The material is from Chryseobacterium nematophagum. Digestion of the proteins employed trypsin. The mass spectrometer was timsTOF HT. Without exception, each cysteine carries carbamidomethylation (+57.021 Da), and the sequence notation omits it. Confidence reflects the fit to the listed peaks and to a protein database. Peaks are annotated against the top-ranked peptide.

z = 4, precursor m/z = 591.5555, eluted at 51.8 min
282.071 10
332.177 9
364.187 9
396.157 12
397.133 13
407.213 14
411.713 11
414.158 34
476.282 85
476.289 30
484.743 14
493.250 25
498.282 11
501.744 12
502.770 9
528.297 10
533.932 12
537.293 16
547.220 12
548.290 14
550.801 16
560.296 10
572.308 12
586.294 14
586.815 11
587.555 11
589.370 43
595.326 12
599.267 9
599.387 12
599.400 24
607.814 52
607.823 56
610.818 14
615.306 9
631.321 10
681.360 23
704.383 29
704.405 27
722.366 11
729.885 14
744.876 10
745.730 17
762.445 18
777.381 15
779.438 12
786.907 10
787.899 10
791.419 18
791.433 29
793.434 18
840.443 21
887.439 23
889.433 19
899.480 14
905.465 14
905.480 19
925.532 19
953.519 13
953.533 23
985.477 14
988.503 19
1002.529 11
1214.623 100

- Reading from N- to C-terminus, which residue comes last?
  R, that is, arginine.

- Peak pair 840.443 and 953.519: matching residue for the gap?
  The residue matching the gap of 113.076 is leucine or isoleucine (L/I), residue mass 113.084.

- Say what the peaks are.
  476.28,y4
589.37,y5 +I
704.38,y6 +D
791.42,y7 +S
905.47,y8 +N
1002.53,y9 +P
364.19,b6++
840.44,b7 +L
953.52,b8 +I
550.80,b9++ +F
1214.62,b10 +N
607.82,b10++
681.36,b11++ +F
729.89,b12++ +P
786.91,b13++ +N
493.25,y9-NH3++
411.71,b7-H2O++
925.53,a8

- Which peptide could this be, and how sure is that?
  1. AKNEHFLIFNFPNSDISLTR - strong, 90%

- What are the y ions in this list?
  y4, y5, y6, y7, y8 and y9.

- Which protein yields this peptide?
  Uncharacterized protein (D1632_06175, A0A3M7LB10), residues 102 to 121.